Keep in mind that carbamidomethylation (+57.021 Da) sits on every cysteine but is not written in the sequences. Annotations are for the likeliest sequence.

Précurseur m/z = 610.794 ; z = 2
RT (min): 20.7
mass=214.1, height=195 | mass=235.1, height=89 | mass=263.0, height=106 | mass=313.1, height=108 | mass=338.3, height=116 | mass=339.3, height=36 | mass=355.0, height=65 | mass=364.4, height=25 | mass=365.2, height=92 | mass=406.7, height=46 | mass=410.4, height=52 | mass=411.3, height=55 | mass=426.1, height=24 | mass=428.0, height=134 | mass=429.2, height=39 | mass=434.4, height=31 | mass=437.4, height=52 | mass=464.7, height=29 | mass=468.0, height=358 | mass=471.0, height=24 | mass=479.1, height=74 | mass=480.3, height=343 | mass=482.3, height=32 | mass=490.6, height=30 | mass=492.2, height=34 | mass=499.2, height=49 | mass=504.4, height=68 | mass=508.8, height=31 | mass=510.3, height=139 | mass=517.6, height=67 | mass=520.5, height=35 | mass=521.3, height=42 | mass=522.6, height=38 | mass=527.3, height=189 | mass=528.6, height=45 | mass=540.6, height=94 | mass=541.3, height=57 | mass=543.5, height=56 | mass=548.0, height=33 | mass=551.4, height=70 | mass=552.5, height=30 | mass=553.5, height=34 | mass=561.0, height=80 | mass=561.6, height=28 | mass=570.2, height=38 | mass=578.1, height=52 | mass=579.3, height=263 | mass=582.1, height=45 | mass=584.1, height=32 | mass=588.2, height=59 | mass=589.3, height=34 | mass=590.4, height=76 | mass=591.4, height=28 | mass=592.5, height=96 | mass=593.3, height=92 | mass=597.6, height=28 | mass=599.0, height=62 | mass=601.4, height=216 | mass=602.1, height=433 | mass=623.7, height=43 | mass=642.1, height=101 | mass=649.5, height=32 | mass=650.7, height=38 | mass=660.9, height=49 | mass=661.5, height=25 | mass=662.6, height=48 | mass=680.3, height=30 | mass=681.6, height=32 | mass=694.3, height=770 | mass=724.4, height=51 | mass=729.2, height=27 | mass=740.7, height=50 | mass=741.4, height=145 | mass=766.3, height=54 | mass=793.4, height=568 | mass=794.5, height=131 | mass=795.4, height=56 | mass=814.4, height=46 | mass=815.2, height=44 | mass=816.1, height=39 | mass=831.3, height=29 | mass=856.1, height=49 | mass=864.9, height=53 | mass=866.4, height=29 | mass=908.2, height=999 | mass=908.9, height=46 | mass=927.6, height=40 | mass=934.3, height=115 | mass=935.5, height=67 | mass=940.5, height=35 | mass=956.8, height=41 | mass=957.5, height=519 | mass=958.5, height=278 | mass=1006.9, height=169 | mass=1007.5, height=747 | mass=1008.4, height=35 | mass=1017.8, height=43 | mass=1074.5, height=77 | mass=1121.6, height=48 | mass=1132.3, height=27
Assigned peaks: y3 at 365.2, y4 at 480.3, y5 at 579.3, y6 at 694.3, y7 at 793.4, y8 at 908.2, y9 at 1007.5, y10 at 1121.6, b2 at 214.1, b3 at 313.1, b4 at 428.0, b5 at 527.3, b6 at 642.1, b7 at 741.4, b10 at 1074.5, b4-NH3 at 411.3, b5-NH3 at 510.3, b7-NH3 at 724.4, parent-H2O(2+) at 602.1, b4 13C at 429.2, y7 13C at 794.5, y9 13C at 1008.4
Possible identities:
- VNVDVDVDAM(+15.99)K [firm]
Bond coverage: 9 of 10
Protein match: Copper amine oxidase-like N-terminal domain-containing protein (CLNEO_20600, A0A136WDV8)
Position in protein: 48-58
Protein's organism: Anaerotignum neopropionicum
Precursor neutral mass: 1219.573 Da

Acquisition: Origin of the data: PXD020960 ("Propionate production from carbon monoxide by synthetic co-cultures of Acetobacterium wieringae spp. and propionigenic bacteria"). Species in the dataset: Acetobacterium wieringae and Anaerotignum neopropionicum DSM 3847. Digestion protease: trypsin. These are CID spectra acquired on LTQ Orbitrap. MS2 resolution: low (0.5 m/z tolerance).